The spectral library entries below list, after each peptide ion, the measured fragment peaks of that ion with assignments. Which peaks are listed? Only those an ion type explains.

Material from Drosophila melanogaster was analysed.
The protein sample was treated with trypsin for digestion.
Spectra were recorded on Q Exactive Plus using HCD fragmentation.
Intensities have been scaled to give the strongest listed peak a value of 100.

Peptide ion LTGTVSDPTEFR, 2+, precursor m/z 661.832
102.055 9 immonium E
120.081 25 immonium F
159.076 9 int TG
173.129 28 int TV-CO
175.119 27 y1+
183.113 8 int TV-H2O
187.144 38 a2+
197.128 13 b2-H2O+
201.123 11 int TV
215.139 34 b2+
254.150 12 b3-H2O+
322.187 11 y2+
355.197 13 b4-H2O+
373.208 8 b4+
454.267 8 b5-H2O+
545.761 12 y10-H2O++
596.288 9 y11-H2O++
649.331 100 y5+
652.831 11 p-H2O++
764.358 20 y6+
851.390 85 y7+
950.458 36 y8+
1051.502 8 y9+
1090.518 10 y10-H2O+
1108.526 55 y10+
Posterior probability: 99%

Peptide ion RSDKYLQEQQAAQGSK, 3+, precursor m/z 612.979
129.103 28 y1-H2O+
130.086 13 y1-NH3+
136.076 46 immonium Y
147.113 14 y1+
234.145 12 y2+
291.166 41 y3+
316.661 17 b5-H2O++
359.167 16 b3+
382.208 13 b6++
409.208 23 y8++
419.226 12 y4+
446.237 12 b7++
487.263 11 b4+
490.262 22 y5+
502.249 11 b8-NH3++
510.761 16 b8++
528.758 18 y10-H2O++
561.299 46 y6+
606.976 25 p-H2O+++
607.305 100 p-NH3+++
650.327 16 b5+
665.828 10 b11-NH3++
672.330 15 y7-NH3+
674.342 17 b11++
689.360 41 y7+
709.853 9 b12++
763.410 12 b6+
800.391 24 y8-NH3+
817.414 36 y8+
891.471 16 b7+
946.460 37 y9+
1074.515 12 y10+
1075.520 14 y10+ iso1
Posterior probability: 99%

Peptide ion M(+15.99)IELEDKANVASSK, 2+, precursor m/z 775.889
129.102 11 y1-H2O+
147.113 6 y1+
197.129 3 b2-CH4SO+
233.132 30 a2+
234.145 13 y2+
261.127 19 b2+
321.177 15 y3+
326.171 6 b3-CH4SO+
390.170 28 b3+
392.215 13 y4+
503.253 4 b4+
581.309 6 y11++
605.326 6 y6+
645.830 12 y12++
676.361 10 y7+
743.891 100 p-CH4SO++
747.320 4 b6+
766.888 16 p-H2O++
767.378 9 p-NH3++
804.458 13 y8+
919.485 13 y9+
1048.526 21 y10+
1161.614 17 y11+
1272.650 4 y12-H2O+
1290.656 18 y12+
Posterior probability: 99%